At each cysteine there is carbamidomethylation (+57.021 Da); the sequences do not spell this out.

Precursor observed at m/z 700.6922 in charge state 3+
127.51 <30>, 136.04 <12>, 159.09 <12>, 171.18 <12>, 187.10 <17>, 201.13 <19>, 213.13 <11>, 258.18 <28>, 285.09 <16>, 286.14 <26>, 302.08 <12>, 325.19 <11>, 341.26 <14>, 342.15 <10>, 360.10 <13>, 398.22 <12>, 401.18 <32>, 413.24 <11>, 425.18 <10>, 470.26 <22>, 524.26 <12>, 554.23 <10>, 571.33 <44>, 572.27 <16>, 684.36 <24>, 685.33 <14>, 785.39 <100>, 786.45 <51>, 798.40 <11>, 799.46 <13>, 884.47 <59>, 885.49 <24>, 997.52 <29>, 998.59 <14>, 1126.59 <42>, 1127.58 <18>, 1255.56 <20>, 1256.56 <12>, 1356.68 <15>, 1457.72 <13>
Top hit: VWDLETTEELVTLTGHTR - 99%
Modifications: none
Elemental formula: C92H146N24O32
Monoisotopic mass: 2099.0535 Da
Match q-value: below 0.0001
Protein match: WD-40 repeat (Tery_3206, Q10ZJ8)
Organism: Trichodesmium erythraeum
Precursor neutral mass: 2099.055 Da
Peak identities:
413.24,y3
470.26,y4
571.33,y5
684.36,y6
785.39,y7
884.47,y8
997.52,y9
1126.59,y10
1255.56,y11
1356.68,y12
1457.72,y13
286.14,b2
401.18,b3
201.13,b3^2+
554.23,y5-17
258.18,a2 or y2-18
159.09,imm. W
572.27,y5 isotope
685.33,y6 isotope
786.45,y7 isotope
885.49,y8 isotope
998.59,y9 isotope
1127.58,y10 isotope
1256.56,y11 isotope

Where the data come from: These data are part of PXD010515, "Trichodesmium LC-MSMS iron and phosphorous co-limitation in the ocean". Species: Trichodesmium erythraeum IMS101. Conditions of this sample: strain: IMS101. Digestion protease: trypsin. Mass spectrometer used: Orbitrap Fusion. The fragment scans are low resolution (about ±0.5 m/z).